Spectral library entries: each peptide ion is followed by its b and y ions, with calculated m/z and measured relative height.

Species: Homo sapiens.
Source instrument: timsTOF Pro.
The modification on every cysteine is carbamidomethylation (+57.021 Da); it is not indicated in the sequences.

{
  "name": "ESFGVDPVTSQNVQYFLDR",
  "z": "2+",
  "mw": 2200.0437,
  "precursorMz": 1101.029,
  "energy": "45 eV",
  "ms2": [[364.150, 831, "b3"], [403.230, 1000, "y3"], [421.172, 500, "b4"], [520.240, 554, "b5"], [550.298, 453, "y4"], [635.267, 500, "b6"], [713.362, 500, "y5"], [932.436, 500, "b9"], [1054.532, 378, "y8"], [1269.622, 487, "y10"], [1370.670, 771, "y11"]]
}

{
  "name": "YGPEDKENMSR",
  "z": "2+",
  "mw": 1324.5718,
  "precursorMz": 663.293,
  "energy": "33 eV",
  "ms2": [[507.234, 570, "y4"], [636.277, 570, "y5"], [690.309, 491, "b6"], [764.372, 1000, "y6"], [879.399, 869, "y7"], [1008.441, 465, "y8"], [1105.494, 553, "y9"]]
}

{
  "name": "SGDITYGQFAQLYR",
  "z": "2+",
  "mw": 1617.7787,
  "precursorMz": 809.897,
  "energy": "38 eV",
  "ms2": [[260.088, 824, "b3"], [373.172, 471, "b4"], [451.266, 863, "y3"], [474.219, 931, "b5"], [579.325, 1000, "y4"], [637.283, 833, "b6"], [650.362, 745, "y5"], [797.430, 794, "y6"], [925.489, 676, "y7"], [982.510, 735, "y8"], [1040.468, 196, "b10"], [1145.574, 579, "y9"], [1246.621, 471, "y10"]]
}

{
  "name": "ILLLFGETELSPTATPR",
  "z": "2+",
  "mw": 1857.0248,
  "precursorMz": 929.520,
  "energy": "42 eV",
  "ms2": [[340.259, 744, "b3"], [444.257, 363, "y4"], [600.412, 344, "b5"], [642.357, 451, "y6"], [729.389, 391, "y7"], [786.476, 177, "b7"], [842.473, 451, "y8"], [887.524, 140, "b8"], [971.516, 279, "y9"], [1016.566, 377, "b9"], [1072.563, 260, "y10"], [1129.650, 98, "b10"], [1201.606, 1000, "y11"], [1216.682, 223, "b11"], [1258.627, 344, "y12"], [1405.696, 158, "y13"]]
}

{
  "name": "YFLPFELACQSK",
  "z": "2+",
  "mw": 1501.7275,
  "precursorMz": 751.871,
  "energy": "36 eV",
  "ms2": [[311.139, 598, "b2"], [522.234, 645, "y4"], [593.271, 1000, "y5"], [706.355, 201, "y6"], [835.398, 249, "y7"], [982.466, 331, "y8"], [1079.519, 763, "y9"], [1192.603, 296, "y10"]]
}

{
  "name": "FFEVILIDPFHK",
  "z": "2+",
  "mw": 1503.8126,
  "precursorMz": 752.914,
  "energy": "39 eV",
  "ms2": [[284.172, 646, "y2"], [295.144, 372, "b2"], [424.187, 401, "b3"], [523.255, 552, "b4"], [528.293, 1000, "y4"], [636.339, 529, "b5"], [643.320, 273, "y5"], [749.423, 918, "b6"], [756.404, 262, "y6"], [869.488, 610, "y7"], [982.572, 483, "y8"], [1081.641, 692, "y9"], [1210.683, 343, "y10"]]
}

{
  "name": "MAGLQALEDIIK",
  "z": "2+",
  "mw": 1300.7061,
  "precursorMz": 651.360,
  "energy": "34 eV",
  "ms2": [[488.308, 445, "y4"], [572.286, 297, "b6"], [617.350, 645, "y5"], [801.472, 1000, "y7"], [929.530, 497, "y8"], [1099.636, 484, "y10"], [1170.673, 503, "y11"]]
}